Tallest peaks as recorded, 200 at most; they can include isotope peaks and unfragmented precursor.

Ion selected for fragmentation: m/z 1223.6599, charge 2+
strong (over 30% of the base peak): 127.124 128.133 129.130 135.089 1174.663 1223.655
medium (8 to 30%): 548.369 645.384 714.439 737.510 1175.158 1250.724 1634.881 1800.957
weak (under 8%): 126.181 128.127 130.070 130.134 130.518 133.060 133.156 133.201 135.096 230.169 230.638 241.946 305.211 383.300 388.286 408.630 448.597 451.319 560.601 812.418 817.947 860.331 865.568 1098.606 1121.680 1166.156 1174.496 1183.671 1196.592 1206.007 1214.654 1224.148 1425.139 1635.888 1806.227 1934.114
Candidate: [TMTpro]-K[TMTpro]QQQEPTGEPS[Phospho]PK[TMTpro]
How sure: 99%
Modified residues: a TMTpro tag on the N-terminus, a TMTpro tag on K1, phosphorylation on S11 and a TMTpro tag on K13; Formula: C85[13C]21H176N21[15N]6O35P; Calculated mass: 2445.3086 Da; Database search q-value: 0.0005; Source protein: High mobility group protein HMGI-C (HMGA2, P52926); Protein positions: 34-46
Peaks accounted for: reporter ion (127.124) | reporter ion (128.127) | reporter ion (128.133) | reporter ion (129.130) | reporter ion (130.134) | reporter ion (133.156) | cleaved tag (305.211) | y1 (451.319) | y2 (548.369) | y4-H3PO4 (714.439) | b1 (737.510) | y4 (812.418) | b9 2+ (817.947) | b2 (865.568) | y8-H3PO4 (1098.606) | b4 (1121.680) | prec-H3PO4 2+ (1174.663) | prec-H3PO4 2+ 13C (1175.158) | prec-H2O 2+ (1214.654) | prec 2+ (1223.655) | prec 2+ 13C (1224.148) | b5 (1250.724) | b9 (1634.881) | b9 13C (1635.888) | b11-H3PO4 (1800.957)

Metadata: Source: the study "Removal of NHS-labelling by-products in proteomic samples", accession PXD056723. The study's record names Homo sapiens and Bos taurus. Experimental condition: strain: Expi293; material: cell line tryptic peptides; treatment: pooled quench conditions; extract: phosphopeptide enriched (Zr IMAC); pooled channels: Tris, hydroxylamine, methylamine quench. The peptides result from digestion with trypsin. Fragmentation: HCD; instrument: Orbitrap Ascend.